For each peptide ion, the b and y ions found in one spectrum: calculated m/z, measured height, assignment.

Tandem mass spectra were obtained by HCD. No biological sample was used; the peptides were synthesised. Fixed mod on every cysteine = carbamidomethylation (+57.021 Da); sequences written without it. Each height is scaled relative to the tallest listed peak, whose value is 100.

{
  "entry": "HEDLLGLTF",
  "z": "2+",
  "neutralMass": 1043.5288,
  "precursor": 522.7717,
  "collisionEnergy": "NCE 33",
  "mzs": [166.086,665.325,267.134,778.409,608.304,495.220,440.232,382.136,879.457,267.109],
  "intensities": [100,99,71,64,32,28,20,16,14,7],
  "annotation": ["y1","b6","y2","b7","b5","b4","b8++","b3","b8","b2"]
}

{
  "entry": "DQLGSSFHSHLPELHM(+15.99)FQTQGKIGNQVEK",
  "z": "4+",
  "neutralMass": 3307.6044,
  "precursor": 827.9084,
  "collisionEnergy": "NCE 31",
  "mzs": [244.093,984.819,1050.531,1022.514,674.347,787.431,937.483,972.547,700.690,357.177,880.941,812.412,276.155,548.744,1201.654,1209.565,147.113,965.812,978.803,1476.781,1096.481,1219.118,375.224,587.630,601.330,605.286,858.768,936.801,1100.606,1107.073,1175.602,1329.712,414.198,486.777,617.325,872.390,959.422,1169.039,1548.744,503.282,738.384],
  "intensities": [100,39,33,29,18,18,12,12,11,10,10,9,7,7,7,7,6,6,6,6,5,5,4,4,4,4,4,4,4,4,4,4,2,2,2,2,2,2,2,1,1],
  "annotation": ["b2","y26+++","y18++","y27+++","y6","y7","y16++","y9","y18+++","b3","y15++","y14++","y2","b10++","y11","b11","y1","y25+++","b26+++","y13","b10","y21++","y3","y15+++","y11++","b11++","y22+++","y24+++","y10","y19++","y20++","y12","b4","y9++","y5","b8","b9","b20++","b14","y4","y19+++"]
}

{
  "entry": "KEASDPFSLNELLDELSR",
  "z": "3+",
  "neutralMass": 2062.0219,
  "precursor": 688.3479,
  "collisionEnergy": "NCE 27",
  "mzs": [732.389,619.305,609.786,845.473,862.394,975.478,775.362,531.241,666.328,1218.564,504.278,974.515,1088.558,262.151,545.264,1089.521,175.119,375.235,431.701,628.294,366.698,388.185,722.870,1331.648,416.214,544.783,766.901,329.182,423.240,488.243,1288.674],
  "intensities": [100,94,61,45,31,29,22,20,20,20,18,18,18,16,16,16,10,10,8,8,6,6,6,6,4,4,4,2,2,2,2],
  "annotation": ["y6","y5","b11++","y7","b8","b9","b7","b5","b12++","b11","y4","y8","y9","y2","b10++","b10","y1","y3","b8++","b6","y6++","b7++","b13++","b12","b4","y9++","y13++","b3","y7++","b9++","y11"]
}

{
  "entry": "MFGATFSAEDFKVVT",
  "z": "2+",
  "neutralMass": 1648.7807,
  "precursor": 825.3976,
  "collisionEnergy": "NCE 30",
  "mzs": [336.138,279.116,407.175,219.134,446.297,995.504,1371.679,508.222,1142.573,1243.620,593.366,1431.661,120.066,908.472,1057.430,1204.498,655.291,708.393,837.435,716.334,742.323,1314.658,1332.593,318.202,813.360,942.403,1518.747],
  "intensities": [100,59,20,19,17,13,12,11,11,11,10,8,6,6,6,6,5,5,5,4,3,3,3,2,2,2,1],
  "annotation": ["b3","b2","b4","y2","y4","y9","y13","b5","y10","y11","y5","b13","y1","y8","b10","b11","b6","y6","y7","b13++","b7","y12","b12","y3","b8","b9","y14"]
}

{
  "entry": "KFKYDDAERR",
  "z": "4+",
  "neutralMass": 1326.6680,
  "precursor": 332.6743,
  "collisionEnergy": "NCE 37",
  "mzs": [266.154,175.119,323.667,462.712,166.114,381.180,331.220,526.760,276.171,531.300],
  "intensities": [100,63,59,58,46,37,14,14,12,8],
  "annotation": ["y4++","y1","y5++","y7++","y2++","y6++","y2","y8++","b2","y4"]
}